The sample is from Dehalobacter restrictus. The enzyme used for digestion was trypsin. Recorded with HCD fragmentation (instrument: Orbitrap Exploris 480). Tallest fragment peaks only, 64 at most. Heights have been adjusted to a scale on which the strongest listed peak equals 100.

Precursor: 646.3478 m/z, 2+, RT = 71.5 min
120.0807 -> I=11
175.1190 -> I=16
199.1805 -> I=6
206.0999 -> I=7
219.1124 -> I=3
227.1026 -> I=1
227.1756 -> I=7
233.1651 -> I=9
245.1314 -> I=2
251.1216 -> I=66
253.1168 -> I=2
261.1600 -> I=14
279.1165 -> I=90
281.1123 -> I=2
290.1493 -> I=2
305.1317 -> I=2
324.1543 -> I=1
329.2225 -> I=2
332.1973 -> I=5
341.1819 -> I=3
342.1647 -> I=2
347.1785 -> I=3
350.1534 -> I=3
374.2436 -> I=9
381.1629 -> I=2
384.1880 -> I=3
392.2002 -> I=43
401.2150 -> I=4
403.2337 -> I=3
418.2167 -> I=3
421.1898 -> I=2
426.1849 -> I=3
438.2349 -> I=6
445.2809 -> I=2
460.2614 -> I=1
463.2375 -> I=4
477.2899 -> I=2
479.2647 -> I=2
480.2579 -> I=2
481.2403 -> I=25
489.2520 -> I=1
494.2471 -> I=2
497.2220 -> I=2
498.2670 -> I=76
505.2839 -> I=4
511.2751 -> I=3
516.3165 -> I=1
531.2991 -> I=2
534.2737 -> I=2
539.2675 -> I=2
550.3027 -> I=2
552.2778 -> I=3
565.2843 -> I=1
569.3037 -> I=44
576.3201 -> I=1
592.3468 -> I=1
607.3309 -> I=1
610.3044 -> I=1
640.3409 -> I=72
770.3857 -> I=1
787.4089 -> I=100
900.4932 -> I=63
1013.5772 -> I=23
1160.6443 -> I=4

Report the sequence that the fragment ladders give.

The 2+ precursor ion, m/z 646.3478, has neutral mass 1290.681 Da.

Reading from the C-terminal end, the y series starts at water plus a proton (19.018):
y1 175.1190: +156.1012 = R
y3 401.2150: +226.0960 = perhaps E + P (order unknown)
y4 498.2670: +97.0520 = P
y5 569.3037: +71.0367 = A
y6 640.3409: +71.0372 = A
y7 787.4089: +147.0680 = F
y8 900.4932: +113.0843 = L/I
y9 1013.5772: +113.0840 = L/I
y10 1160.6443: +147.0671 = F
MH+ exceeds the last y ion by 131.04, corresponding to M

b ions read from the N-terminal end; the starting point is a proton (1.007):
b2 279.1165: +278.1092 = perhaps D + Y, or F + M (order unknown)
b3 392.2002: +113.0837 = L/I
b4 505.2839: +113.0837 = L/I

Result: MFLLFAAP<226.0960>R, incomplete where a mass is shown. Mass does not tell L from I, so L stands for either.

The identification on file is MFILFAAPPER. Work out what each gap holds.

226.0960 = PE (calculated 226.095)
The peptide's calculated mass is 1290.679 Da.

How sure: 99%
Annotation: 120.0807 is F immonium | 175.1190 is y(1) | 199.1805 is internal-IL-CO | 219.1124 is internal-FA | 227.1026 is internal-PE | 227.1756 is internal-IL | 233.1651 is internal-FI-CO | 251.1216 is a(2) | 261.1600 is internal-FI | 279.1165 is b(2) | 290.1493 is internal-FAA | 324.1543 is internal-PPE | 332.1973 is internal-LFA | 374.2436 is internal-FIL | 384.1880 is y(3)-NH3 | 392.2002 is b(3) | 401.2150 is y(3) | 403.2337 is internal-LFAA | 445.2809 is internal-ILFA | 477.2899 is a(4) | 480.2579 is y(4)-H2O | 481.2403 is y(4)-NH3 | 498.2670 is y(4) | 505.2839 is b(4) | 552.2778 is y(5)-NH3 | 569.3037 is y(5) | 640.3409 is y(6) | 770.3857 is y(7)-NH3 | 787.4089 is y(7) | 900.4932 is y(8) | 1013.5772 is y(9) | 1160.6443 is y(10)